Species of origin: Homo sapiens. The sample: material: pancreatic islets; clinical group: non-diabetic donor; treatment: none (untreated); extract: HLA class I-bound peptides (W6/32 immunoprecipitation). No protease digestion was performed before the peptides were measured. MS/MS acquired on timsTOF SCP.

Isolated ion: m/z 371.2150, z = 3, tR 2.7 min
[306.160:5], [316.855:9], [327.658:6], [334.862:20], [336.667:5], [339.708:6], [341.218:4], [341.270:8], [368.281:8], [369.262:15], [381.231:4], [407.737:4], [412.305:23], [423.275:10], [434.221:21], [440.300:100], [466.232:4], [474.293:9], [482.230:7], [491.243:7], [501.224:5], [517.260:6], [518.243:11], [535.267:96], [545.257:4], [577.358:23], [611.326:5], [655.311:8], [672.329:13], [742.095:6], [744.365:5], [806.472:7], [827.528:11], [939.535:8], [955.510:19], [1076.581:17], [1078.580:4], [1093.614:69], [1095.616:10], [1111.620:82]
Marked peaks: [(306.160, "y2 +MR"), (434.221, "y3 +Q"), (535.267, "y4 +T"), (672.329, "y5 +H"), (336.667, "y5++"), (955.510, "y8 +VIA"), (369.262, "b3 +RVI"), (440.300, "b4 +A"), (577.358, "b5 +H"), (339.708, "b6++ +T"), (806.472, "b7 +Q"), (517.260, "y4-H2O"), (518.243, "y4-NH3"), (327.658, "y5-H2O++"), (423.275, "b4-NH3"), (341.270, "a3"), (412.305, "a4"), (1111.620, "parent")]
Likeliest peptide: RVIAHTQMR (0.99)
PTMs: none; Formula: C46H82N18O12S; Theoretical neutral mass: 1110.6080 Da; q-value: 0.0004; Protein: Large ribosomal subunit protein uL3 (RPL3, P39023); Precursor neutral mass: 1110.623 Da